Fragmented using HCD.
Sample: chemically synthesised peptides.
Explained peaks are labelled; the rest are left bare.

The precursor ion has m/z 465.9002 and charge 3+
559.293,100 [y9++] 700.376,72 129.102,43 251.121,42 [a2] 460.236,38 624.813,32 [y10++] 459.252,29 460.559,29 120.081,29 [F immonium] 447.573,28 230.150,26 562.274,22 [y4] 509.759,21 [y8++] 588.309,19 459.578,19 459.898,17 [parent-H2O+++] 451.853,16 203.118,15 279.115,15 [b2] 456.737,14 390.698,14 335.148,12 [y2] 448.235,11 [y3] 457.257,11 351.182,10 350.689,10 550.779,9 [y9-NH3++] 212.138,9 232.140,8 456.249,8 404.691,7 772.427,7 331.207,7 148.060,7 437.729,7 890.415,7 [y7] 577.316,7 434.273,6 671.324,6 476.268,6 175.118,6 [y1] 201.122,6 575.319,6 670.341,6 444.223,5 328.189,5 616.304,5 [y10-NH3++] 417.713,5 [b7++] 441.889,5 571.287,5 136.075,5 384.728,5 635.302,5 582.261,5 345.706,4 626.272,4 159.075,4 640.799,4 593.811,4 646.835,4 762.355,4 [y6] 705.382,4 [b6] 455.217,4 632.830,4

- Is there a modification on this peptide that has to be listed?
  Yes. The peptide carries the following: carbamidomethylation on C10.

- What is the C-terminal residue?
  Arginine, i.e. R.

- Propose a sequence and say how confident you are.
  FMVKQAENIC(+57.02)R
Reliability: 0.99

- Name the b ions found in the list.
  b2, b6 and b7.

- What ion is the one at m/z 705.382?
  At m/z 705.382: b6, corresponding to the first 6 residues (FMVKQA), charge 1+.

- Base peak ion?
  Ion y9++ is the peak at m/z 559.293: the last 9 residues (VKQAENICR), charge 2+.

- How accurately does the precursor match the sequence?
  Using the theoretical m/z of 465.9006, one obtains an error of -0.8 ppm.